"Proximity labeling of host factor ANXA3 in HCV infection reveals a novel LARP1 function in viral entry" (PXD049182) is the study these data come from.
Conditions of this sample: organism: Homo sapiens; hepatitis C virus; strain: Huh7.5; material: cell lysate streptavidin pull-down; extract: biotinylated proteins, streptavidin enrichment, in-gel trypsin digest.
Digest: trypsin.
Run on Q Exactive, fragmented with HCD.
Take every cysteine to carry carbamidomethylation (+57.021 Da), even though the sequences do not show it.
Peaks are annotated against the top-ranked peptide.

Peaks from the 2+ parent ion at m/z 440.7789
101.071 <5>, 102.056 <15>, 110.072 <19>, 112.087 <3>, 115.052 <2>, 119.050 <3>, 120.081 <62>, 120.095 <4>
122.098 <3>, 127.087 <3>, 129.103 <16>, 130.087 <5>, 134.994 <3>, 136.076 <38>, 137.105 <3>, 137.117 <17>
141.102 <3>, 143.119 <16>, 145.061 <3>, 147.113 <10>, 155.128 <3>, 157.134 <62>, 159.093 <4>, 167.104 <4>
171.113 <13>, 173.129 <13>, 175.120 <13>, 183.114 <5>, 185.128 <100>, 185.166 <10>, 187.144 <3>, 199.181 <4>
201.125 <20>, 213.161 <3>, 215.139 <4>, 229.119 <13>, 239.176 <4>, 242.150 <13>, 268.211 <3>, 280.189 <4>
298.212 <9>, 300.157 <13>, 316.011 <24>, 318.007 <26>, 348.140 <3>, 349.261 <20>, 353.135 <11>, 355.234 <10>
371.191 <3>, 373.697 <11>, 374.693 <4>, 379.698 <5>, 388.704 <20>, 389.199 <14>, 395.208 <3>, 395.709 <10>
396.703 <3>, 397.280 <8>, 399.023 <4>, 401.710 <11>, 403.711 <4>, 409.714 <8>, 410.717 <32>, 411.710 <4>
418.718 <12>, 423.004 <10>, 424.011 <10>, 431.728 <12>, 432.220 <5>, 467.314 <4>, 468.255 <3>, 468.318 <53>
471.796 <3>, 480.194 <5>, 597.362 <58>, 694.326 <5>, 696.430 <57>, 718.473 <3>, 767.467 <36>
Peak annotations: 298.21 = y2, 397.28 = y3, 468.32 = y4, 597.36 = y5, 767.47 = y7, 185.13 = b2, 696.43 = b7, 157.13 = a2, 300.16 = int(AVE), 371.19 = int(AVEA), 102.06 = immonium E
Candidate: LAVEAVLR[Label:13C(6)15N(4)]
Probability correct: 99%
Chemical formula: C33[13C]6H71N7[15N]4O11 | Mass error: +1.7 ppm | Share of listed intensity explained: 39% | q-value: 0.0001 | Protein: T-complex protein 1 subunit beta (CCT2, P78371) | Location: 182-189 | Precursor neutral mass: 879.543 Da | Order not shown by the fragments: none